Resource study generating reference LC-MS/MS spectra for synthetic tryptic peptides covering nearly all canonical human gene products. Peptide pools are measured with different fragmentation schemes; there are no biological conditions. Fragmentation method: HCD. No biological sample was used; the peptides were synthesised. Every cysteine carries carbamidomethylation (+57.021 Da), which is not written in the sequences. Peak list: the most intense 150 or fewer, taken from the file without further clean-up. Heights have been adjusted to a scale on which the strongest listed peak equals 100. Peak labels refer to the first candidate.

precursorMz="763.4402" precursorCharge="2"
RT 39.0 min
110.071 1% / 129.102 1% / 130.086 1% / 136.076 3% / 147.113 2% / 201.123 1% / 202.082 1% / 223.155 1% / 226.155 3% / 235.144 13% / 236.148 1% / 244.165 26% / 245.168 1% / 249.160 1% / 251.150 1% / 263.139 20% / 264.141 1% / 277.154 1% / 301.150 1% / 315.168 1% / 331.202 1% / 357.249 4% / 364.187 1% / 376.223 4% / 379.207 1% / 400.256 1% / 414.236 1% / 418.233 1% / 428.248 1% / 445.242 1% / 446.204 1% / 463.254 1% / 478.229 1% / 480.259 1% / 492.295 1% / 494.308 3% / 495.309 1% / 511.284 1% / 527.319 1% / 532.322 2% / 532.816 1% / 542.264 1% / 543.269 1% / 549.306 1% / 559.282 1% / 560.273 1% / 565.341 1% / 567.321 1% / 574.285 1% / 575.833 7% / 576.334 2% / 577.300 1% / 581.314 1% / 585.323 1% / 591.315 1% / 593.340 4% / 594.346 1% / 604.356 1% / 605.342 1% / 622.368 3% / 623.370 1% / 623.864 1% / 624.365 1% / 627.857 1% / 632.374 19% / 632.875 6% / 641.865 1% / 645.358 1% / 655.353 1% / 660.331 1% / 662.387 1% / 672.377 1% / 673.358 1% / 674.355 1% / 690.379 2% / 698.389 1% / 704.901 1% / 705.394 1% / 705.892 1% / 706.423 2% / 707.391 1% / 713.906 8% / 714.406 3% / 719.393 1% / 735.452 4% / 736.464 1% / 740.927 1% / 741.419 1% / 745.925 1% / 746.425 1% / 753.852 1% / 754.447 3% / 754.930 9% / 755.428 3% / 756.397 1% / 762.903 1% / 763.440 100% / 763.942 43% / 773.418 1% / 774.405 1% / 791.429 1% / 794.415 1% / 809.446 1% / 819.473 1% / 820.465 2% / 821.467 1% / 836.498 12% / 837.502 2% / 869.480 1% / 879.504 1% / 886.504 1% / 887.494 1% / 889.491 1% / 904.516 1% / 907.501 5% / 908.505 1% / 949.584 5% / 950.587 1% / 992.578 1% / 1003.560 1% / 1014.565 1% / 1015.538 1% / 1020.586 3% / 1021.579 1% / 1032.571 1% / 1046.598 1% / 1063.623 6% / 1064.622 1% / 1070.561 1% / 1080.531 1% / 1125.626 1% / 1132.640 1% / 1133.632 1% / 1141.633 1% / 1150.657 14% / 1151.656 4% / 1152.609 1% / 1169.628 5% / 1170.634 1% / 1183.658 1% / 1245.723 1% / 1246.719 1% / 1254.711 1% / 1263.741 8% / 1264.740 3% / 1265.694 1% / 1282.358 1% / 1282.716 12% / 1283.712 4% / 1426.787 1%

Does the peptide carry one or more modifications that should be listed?
The answer is no.

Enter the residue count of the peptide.
13 residues.

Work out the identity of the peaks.
m/z 763.440: p++
m/z 763.942: p++ iso1
m/z 244.165: y2
m/z 263.139: b2
m/z 632.374: y11++
m/z 1150.657: y10
m/z 235.144: a2
m/z 1282.716: b11
m/z 836.498: y7
m/z 754.930: p-NH3++
m/z 713.906: y12++
m/z 1263.741: y11
m/z 575.833: y10++
m/z 1063.623: y9
m/z 632.875: y11++ iso1
m/z 1169.628: b10
m/z 949.584: y8
m/z 735.452: y6
m/z 357.249: y3
m/z 376.223: b3
m/z 1151.656: y10 iso1
m/z 1283.712: b11 iso1
m/z 494.308: y4
m/z 622.368: y5
m/z 714.406: y12++ iso1
m/z 755.428: p-NH3++ iso1
m/z 136.076: imm Y
m/z 1264.740: y11 iso1
m/z 226.155: y2-H2O
m/z 837.502: y7 iso1
m/z 690.379: b6
m/z 576.334: y10++ iso1
m/z 147.113: y1
m/z 1170.634: b10 iso1
m/z 623.864: y11-NH3++
m/z 1064.622: y9 iso1
m/z 623.370: y5 iso1
m/z 315.168: int(LSN)
m/z 463.254: b4
m/z 673.358: b6-NH3
m/z 577.300: b5
m/z 705.394: y12-NH3++
m/z 1133.632: y10-NH3
m/z 201.123: int(LS)
m/z 129.102: y1-H2O
m/z 379.207: int(LQH)
m/z 245.168: y2 iso1
m/z 560.273: b5-NH3
m/z 1246.719: y11-NH3
m/z 264.141: b2 iso1
m/z 559.282: b5-H2O
m/z 251.150: int(HI)
m/z 249.160: int(YL-CO)
m/z 445.242: b4-H2O
m/z 950.587: y8 iso1
m/z 492.295: int(LQHI)
m/z 791.429: b7
m/z 1265.694: b11-NH3
m/z 662.387: a6
m/z 1032.571: b9
m/z 773.418: b7-H2O
m/z 277.154: int(YL)
m/z 1141.633: a10
m/z 886.504: b8-H2O
m/z 774.405: b7-NH3
m/z 605.342: y5-NH3
m/z 236.148: a2 iso1
m/z 904.516: b8
m/z 567.321: y10-NH3++
m/z 480.259: int(TLQH)
m/z 887.494: b8-NH3
m/z 364.187: int(YLS)
m/z 704.901: y12-H2O++
m/z 585.323: b10++
m/z 624.365: y11-NH3++ iso1
m/z 1132.640: y10-H2O
m/z 672.377: b6-H2O
m/z 428.248: int(LSNL)
m/z 549.306: a5
m/z 1245.723: y11-H2O
m/z 202.082: int(SN)
m/z 1152.609: b10-NH3
m/z 478.229: int(YLSN)
m/z 1015.538: b9-NH3
m/z 641.865: b11++
m/z 223.155: int(HI-CO)
m/z 819.473: y7-NH3
m/z 495.309: y4 iso1
m/z 1046.598: y9-NH3
m/z 674.355: b6-NH3 iso1
m/z 1014.565: b9-H2O
m/z 130.086: y1-NH3
m/z 110.071: imm H
m/z 705.892: y12-NH3++ iso1

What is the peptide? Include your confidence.
VYLSNLTLQHIPK
Chance of being right: 0.99

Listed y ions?
y1, y2, y3, y4, y5, y6, y7, y8, y9, y10, y11 and y12.

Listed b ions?
b2, b3, b4, b5, b6, b7, b8, b9, b10 and b11.

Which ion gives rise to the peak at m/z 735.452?
The signal at m/z 735.452 is annotated y6: the last 6 residues (LQHIPK), charge 1+.